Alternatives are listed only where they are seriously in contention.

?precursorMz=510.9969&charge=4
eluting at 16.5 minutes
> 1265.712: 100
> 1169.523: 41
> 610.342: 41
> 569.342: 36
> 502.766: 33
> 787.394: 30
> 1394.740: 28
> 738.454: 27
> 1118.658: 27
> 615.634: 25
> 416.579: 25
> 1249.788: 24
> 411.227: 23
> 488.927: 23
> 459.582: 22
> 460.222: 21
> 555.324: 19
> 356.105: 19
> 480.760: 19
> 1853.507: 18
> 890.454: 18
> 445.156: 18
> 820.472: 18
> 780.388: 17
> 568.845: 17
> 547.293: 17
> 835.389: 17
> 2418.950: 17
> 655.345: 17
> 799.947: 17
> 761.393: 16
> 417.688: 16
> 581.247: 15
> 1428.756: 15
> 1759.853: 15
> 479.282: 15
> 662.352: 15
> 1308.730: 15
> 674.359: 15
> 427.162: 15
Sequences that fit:
1. EDEADSEEGLDLKGGHVIK: 80%
2. something else: 20%
Annotation:
1265.712	y12
1394.740	y13
738.454	y7
1118.658	y11-H2O
356.105	b3-H2O
890.454	y17-NH3 2+
445.156	b4
568.845	y11 2+

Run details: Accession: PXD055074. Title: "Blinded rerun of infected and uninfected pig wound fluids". Biological source: Sus scrofa domesticus. Proteolytic enzyme: trypsin. Measurements were performed with timsTOF HT as the instrument.